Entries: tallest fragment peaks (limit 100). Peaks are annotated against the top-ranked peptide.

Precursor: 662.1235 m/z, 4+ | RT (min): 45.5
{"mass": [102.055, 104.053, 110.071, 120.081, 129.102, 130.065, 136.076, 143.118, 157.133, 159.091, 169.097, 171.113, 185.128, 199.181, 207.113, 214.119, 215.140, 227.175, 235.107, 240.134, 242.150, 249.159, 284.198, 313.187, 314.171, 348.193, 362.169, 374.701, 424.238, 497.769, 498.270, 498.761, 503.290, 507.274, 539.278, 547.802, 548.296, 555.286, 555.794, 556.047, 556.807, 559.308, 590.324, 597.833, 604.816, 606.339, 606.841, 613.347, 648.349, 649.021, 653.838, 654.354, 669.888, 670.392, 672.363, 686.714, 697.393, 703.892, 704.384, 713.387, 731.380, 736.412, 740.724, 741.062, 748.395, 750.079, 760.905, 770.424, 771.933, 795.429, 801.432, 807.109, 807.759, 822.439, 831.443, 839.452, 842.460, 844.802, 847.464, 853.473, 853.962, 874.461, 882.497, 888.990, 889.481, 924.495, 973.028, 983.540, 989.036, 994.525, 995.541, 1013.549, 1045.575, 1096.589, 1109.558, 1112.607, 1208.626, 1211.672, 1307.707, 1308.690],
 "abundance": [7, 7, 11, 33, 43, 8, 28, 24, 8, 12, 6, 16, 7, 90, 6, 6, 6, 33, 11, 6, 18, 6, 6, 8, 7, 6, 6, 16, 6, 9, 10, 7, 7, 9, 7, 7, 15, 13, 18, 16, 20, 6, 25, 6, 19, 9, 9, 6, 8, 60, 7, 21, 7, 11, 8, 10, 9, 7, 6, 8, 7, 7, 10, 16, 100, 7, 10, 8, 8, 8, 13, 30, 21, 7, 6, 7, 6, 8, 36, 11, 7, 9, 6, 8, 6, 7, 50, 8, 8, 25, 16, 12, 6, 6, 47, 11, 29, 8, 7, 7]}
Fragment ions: 748.40: y7, 199.18: a2, 1109.56: y10, 129.10: y1-H2O, 847.46: y8, 120.08: F immonium, 227.18: b2, 807.11: y23^3, 1208.63: y11, 590.32: y5, 994.53: y9, 143.12: internal-LG-CO, 654.35: y12^2, 604.82: y11^2, 995.54: b10-NH3, 374.70: y7^2, 171.11: internal-LG, 555.29: y10^2, 498.27: b10-NH3^2, 760.91: y14^2, 497.77: y9^2, 874.46: y16^2, 697.39: y19^3, 989.04: y18^2, 313.19: internal-NVV, 844.80: y24^3, 1307.71: y12, 102.06: E immonium, 539.28: b6-NH3, 703.89: y13^2, 750.08: y21^3, 731.38: y7-NH3, 314.17: internal-VVD, 503.29: y4, 669.89: b13^2, 1045.58: y19^2, 214.12: internal-NV, 882.50: prec^3, 424.24: y8^2, 362.17: internal-VDF, 284.20: b3, 215.14: internal-TL
Hits:
  LLGNGTLTKNLNVVVDFVSASAREK (0.99)
Formula: C116H197N33O37; Calculated monoisotopic mass: 2644.4548 Da; Error: +3.8 ppm; Share of listed intensity explained: 55%; Backbone bonds with an ion: 17 of 24; Protein's organism: Akkermansia muciniphila; Measured neutral mass: 2644.465 Da; Order not shown by the fragments: G5-T6, T8-K9, N10-L11, S19-A20, A22-K25

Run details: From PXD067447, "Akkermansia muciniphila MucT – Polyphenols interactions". The sample under study is from Akkermansia muciniphila ATCC BAA-835. Experimental condition: strain: MucT (ATCC BAA-835); material: cells; medium: basal medium; treatment: vehicle control; time: 21 h. The protease here was trypsin. Instrument = Orbitrap Exploris 480; fragmentation = HCD.